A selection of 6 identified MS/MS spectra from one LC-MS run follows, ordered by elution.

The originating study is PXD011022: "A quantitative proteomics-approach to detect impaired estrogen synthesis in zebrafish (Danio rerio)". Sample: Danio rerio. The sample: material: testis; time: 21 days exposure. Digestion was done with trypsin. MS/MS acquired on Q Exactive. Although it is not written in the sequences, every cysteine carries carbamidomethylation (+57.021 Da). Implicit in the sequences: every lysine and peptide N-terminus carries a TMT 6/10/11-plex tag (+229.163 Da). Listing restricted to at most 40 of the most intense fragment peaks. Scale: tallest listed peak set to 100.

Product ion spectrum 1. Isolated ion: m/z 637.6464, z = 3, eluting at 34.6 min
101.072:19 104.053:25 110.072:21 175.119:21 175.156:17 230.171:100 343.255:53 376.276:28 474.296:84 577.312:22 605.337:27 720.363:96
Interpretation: IMMDTQQQEMATVR
Estimated probability: 0.90
Modifications: only the fixed ones
Chemical formula: C75[13C]4H136N21[15N]O26S3
Bond coverage: 6 of 13
Protein: Synaptonemal complex protein 3 (sycp3, Q1RLP7)
Precursor neutral mass: 1909.917 Da
Marked peaks:
ion	m/z
tag ion	230.171
b4+	720.363
b2+	474.296
b1+	343.255
b3+	605.337
imm(M)	104.053
y5+	577.312
y1+	175.119
imm(Q)	101.072

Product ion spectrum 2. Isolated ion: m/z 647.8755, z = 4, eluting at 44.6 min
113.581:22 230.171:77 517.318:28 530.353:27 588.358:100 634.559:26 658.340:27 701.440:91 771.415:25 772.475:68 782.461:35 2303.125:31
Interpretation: LSSALAPSIYEHEDIKK
Estimated probability: 0.90
Modifications: only the fixed ones
Chemical formula: C109[13C]12H197N24[15N]3O34
Bond coverage: 4 of 16
Protein: DNA replication licensing factor MCM4 (mcm4, Q6NZV2)
Precursor neutral mass: 2587.473 Da
Marked peaks:
ion	m/z
b4+	588.358
b5+	701.440
tag ion	230.171
b6+	772.475
b3+	517.318

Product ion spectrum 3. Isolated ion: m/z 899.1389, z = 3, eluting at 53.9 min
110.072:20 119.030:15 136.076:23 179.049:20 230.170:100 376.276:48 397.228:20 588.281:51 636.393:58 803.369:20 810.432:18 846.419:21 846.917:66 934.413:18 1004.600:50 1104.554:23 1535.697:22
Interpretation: GGEDSQMYIIRPDPLGTPYK
Estimated probability: 0.90
Modifications: only the fixed ones
Chemical formula: C115[13C]8H193N27[15N]2O36S
Bond coverage: 6 of 19
Protein: Fibrinogen beta chain (fgb, Q6NYE1)
Precursor neutral mass: 2694.395 Da
Marked peaks:
ion	m/z
tag ion	230.170
y3+	636.393
b4+	588.281
y7+	1004.600
y1+	376.276
imm(Y)	136.076
b13++	846.419
b6+	803.369
b7+	934.413

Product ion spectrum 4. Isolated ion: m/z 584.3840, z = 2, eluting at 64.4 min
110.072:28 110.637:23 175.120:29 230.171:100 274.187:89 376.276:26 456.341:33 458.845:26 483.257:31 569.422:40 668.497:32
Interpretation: ILLVPEVR
Estimated probability: 0.99
Modifications: only the fixed ones
Chemical formula: C52[13C]4H99N12[15N]O13
Bond coverage: 5 of 7
Protein: Atlastin-3 isoform X1 (atl3, A0AC58H670)
Precursor neutral mass: 1166.753 Da
Marked peaks:
ion	m/z
tag ion	230.171
y2+	274.187
b3+	569.422
b2+	456.341
b4+	668.497
y4-NH3+	483.257
y1+	175.120

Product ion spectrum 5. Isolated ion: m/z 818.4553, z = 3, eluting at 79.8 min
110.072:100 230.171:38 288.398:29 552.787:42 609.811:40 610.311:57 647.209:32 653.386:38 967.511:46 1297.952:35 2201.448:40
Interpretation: YFIEQGHNILLSQSFAK
Estimated probability: 0.90
Modifications: only the fixed ones
Chemical formula: C109[13C]8H179N25[15N]2O30
Bond coverage: 4 of 16
Precursor neutral mass: 2452.344 Da
Marked peaks:
ion	m/z
imm(H)	110.072
b8++ isotope	610.311
b6+	967.511
b7++	552.787
b8++	609.811
b3+	653.386
tag ion	230.171

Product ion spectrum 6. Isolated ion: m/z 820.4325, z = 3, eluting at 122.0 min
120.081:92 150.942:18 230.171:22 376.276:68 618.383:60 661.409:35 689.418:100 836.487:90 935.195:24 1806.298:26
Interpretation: LFQAFLEEFQNSDGEVK
Estimated probability: 0.90
Modifications: only the fixed ones
Chemical formula: C107[13C]8H173N23[15N]2O34
Bond coverage: 5 of 16
Protein: DNA replication licensing factor MCM6 (mcm6, A3KMS0)
Precursor neutral mass: 2458.276 Da
Marked peaks:
ion	m/z
b4+	689.418
imm(F)	120.081
b5+	836.487
y1+	376.276
b3+	618.383
y4+	661.409
tag ion	230.171